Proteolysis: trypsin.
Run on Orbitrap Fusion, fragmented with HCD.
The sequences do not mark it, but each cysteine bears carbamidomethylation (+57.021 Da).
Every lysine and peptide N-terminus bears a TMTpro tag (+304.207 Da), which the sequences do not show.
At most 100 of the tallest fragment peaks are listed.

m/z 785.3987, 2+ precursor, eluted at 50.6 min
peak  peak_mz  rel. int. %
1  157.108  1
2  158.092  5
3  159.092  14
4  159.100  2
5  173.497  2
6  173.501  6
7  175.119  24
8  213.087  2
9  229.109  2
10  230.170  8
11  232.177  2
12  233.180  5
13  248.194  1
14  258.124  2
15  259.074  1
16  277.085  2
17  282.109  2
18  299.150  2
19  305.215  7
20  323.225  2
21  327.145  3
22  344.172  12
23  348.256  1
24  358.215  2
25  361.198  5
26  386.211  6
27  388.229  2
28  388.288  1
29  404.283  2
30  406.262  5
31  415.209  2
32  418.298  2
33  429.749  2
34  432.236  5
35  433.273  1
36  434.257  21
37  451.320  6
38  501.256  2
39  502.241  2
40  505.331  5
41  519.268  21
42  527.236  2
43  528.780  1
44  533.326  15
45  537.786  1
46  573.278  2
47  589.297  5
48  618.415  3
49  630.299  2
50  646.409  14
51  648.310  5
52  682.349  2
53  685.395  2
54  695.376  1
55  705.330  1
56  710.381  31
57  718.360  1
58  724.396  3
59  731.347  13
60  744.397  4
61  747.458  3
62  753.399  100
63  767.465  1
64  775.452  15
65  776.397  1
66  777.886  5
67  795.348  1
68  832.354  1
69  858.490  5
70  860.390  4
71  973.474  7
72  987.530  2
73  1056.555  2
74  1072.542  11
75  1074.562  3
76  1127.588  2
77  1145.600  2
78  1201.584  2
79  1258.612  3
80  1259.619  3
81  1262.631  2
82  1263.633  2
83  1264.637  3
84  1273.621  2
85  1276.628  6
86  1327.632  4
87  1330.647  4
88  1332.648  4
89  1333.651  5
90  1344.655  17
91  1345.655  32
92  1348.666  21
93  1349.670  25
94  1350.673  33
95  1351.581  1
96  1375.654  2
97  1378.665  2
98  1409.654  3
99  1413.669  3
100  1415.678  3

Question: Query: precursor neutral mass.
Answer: From (m/z − 1.00728) × 2 we get 1568.783 Da.

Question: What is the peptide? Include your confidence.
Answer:
1) EVLEM(+15.99)ESAWR (99%)

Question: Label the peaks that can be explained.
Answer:
- 753.40: prec-64^2+
- 175.12: y1
- 434.26: b1
- 519.27: y4
- 775.45: b4
- 533.33: b2
- 646.41: b3
- 159.09: imm(W)
- 731.35: y6-64
- 344.17: y2-17
- 1072.54: y9-64
- 305.22: cleaved tag
- 973.47: y8-64
- 505.33: a2
- 406.26: a1
- 158.09: y1-17
- 648.31: y5
- 858.49: b5-64
- 361.20: y2
- 432.24: y3
- 860.39: y7-64
- 618.42: a3
- 747.46: a4
- 1074.56: b7-64
- 987.53: b6-64
- 502.24: y4-17
- 1145.60: b8-64
- 415.21: y3-17
- 501.26: y4-18
- 630.30: y5-18
- 776.40: prec-18^2+
- 795.35: y6
- 157.11: y1-18

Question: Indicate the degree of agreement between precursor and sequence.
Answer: The theoretical m/z is 785.3987, which gives an error of -0.1 ppm.

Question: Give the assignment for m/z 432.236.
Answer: Ion y3 is the peak at m/z 432.236: the last 3 residues (AWR), charge 1+.

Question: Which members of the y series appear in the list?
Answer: y1, y2, y3, y4, y5 and y6.